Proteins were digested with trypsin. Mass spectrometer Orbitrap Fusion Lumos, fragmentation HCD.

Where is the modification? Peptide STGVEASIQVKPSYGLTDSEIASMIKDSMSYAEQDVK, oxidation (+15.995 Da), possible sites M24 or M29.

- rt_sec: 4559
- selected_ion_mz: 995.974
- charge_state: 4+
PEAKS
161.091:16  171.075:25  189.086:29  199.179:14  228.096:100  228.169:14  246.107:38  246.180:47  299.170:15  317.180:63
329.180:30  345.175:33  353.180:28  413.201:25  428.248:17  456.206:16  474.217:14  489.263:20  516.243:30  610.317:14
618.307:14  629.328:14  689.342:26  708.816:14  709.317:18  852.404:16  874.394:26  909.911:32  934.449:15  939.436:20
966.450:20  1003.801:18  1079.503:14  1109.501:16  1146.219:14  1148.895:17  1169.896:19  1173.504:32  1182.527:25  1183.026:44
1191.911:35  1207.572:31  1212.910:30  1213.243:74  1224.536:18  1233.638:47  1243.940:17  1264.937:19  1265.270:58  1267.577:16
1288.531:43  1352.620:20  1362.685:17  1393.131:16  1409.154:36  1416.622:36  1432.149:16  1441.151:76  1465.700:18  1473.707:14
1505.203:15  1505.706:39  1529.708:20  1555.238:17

So it is M29: STGVEASIQVKPSYGLTDSEIASMIKDSM[Oxidation]SYAEQDVK. A modification at M29 accounts for y10+ at 1173.504, y11+ at 1288.531 and y12+ at 1416.622, whereas one at M24 does not.

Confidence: 0.99
Assignments: 161.091 (a2+), 171.075 (b2-H2O+), 189.086 (b2+), 228.096 (b3-H2O+), 228.169 (y2-H2O+), 246.107 (b3+), 246.180 (y2+), 317.180 (a4+), 329.180 (SIQ internal), 345.175 (b4+), 428.248 (SIQV internal), 456.206 (b5-H2O+), 474.217 (b5+), 489.263 (y4+), 618.307 (y5+), 689.342 (y6+), 708.816 (y12++), 709.317 (y12++ isotope), 852.404 (y7+), 874.394 (y15++), 909.911 (y16++), 934.449 (y17-CH4SO++), 939.436 (y8+), 966.450 (y17++), 1003.801 (y27+++), 1079.503 (y29+++), 1109.501 (y10-CH4SO+), 1146.219 (y31+++), 1169.896 (y32+++), 1173.504 (y10+), 1182.527 (y21++), 1183.026 (y21++ isotope), 1207.572 (b34+++), 1212.910 (y33+++), 1213.243 (y33+++ isotope), 1224.536 (y11-CH4SO+), 1264.937 (y35+++), 1265.270 (y35+++ isotope), 1267.577 (y23++), 1288.531 (y11+), 1352.620 (y12-CH4SO+), 1409.154 (y26-CH4SO++), 1416.622 (y12+), 1432.149 (y26-H2O++), 1441.151 (y26++), 1465.700 (y13-CH4SO+), 1505.203 (y27++), 1505.706 (y27++ isotope), 1529.708 (y13+)